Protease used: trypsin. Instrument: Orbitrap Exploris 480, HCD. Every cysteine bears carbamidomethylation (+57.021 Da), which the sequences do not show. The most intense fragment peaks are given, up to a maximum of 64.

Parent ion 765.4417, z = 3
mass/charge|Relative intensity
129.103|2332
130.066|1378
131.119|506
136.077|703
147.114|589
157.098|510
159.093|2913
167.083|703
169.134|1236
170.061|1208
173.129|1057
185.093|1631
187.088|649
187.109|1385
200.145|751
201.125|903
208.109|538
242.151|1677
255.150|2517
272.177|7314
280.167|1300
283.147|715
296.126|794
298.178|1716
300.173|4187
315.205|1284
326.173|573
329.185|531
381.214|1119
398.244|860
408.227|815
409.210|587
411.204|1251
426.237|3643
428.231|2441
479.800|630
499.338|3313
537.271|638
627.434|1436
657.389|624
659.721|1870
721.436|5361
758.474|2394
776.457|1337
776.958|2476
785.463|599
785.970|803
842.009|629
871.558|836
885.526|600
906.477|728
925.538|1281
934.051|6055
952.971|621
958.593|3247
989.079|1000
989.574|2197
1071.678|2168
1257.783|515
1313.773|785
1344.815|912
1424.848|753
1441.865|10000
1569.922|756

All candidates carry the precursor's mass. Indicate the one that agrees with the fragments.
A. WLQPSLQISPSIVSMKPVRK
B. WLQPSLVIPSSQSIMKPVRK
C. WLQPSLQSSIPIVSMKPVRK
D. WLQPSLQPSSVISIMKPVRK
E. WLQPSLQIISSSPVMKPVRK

WLQPSLQPSSVISIMKPVRK, listed as D. Totals of matched b and y ions: 13 for A, 14 for B, 13 for C, 19 for D and 13 for E.

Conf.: 99%
Identified fragments: 129.103: y1-H2O+, 147.114: y1+, 157.098: int. PS-CO, 159.093: immonium W, 167.083: int. PS-H2O, 173.129: int. SL-CO, 185.093: int. PS, 187.109: int. SV, 201.125: int. SL, 242.151: int. LQ, 272.177: a2+, 280.167: int. PSL-H2O, 298.178: int. PSL, 300.173: b2+, 329.185: int. SLQ, 411.204: b3-NH3+, 426.237: int. LQPS, 428.231: b3+, 479.800: y8++, 499.338: y4+, 627.434: y5+, 721.436: y13++, 758.474: y6+, 776.457: y14-H2O++, 776.958: y14-NH3++, 785.463: y14++, 785.970: y14++ isotope, 842.009: y15++, 871.558: y7+, 885.526: y16++, 925.538: y17-NH3++, 934.051: y17++, 958.593: y8+, 989.079: y18-H2O++, 989.574: y18-NH3++, 1071.678: y9+, 1257.783: y11+, 1344.815: y12+, 1424.848: y13-NH3+, 1441.865: y13+, 1569.922: y14+